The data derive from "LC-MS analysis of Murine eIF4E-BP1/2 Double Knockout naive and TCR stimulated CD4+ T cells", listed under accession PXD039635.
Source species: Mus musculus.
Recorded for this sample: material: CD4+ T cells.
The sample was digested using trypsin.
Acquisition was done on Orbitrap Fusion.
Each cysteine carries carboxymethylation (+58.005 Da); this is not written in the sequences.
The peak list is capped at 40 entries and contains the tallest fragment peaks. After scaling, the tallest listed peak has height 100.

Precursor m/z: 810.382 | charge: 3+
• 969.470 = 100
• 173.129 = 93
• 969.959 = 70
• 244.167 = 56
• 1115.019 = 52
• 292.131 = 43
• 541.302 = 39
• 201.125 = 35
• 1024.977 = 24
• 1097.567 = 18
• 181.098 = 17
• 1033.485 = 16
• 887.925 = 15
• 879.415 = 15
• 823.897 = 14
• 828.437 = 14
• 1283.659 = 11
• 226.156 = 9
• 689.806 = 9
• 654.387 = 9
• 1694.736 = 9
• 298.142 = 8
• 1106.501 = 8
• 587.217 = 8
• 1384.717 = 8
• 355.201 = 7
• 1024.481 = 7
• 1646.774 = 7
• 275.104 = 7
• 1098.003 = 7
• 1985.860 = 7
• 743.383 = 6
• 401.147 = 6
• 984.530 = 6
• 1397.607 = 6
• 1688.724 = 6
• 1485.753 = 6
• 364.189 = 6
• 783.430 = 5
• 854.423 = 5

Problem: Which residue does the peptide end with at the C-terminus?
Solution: Lysine (K)

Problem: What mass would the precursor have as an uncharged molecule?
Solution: Applying (m/z − 1.00728) × 3 yields 2428.124 Da.

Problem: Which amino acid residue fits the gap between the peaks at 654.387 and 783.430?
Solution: Taking the difference yields 129.043, in agreement with glutamate (E), residue mass 129.043.

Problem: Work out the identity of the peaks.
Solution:
173.13: a2
201.13: b2
226.16: y2-H2O
244.17: y2
292.13: int. YQ
298.14: int. PAE
355.20: y3-H2O
364.19: b3
541.30: y5
654.39: y6
743.38: y13^2
783.43: y7
823.90: y14^2
879.42: y15-NH3^2
887.93: y15^2
969.47: y16^2
1024.48: y17-H2O^2
1024.98: y17-NH3^2
1033.49: y17^2
1106.50: y18-NH3^2
1115.02: y18^2
1283.66: y11
1384.72: y12
1485.75: y13
1646.77: y14

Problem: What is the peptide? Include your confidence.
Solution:
  TVYQYQCTTWKGEELPAEPK	0.99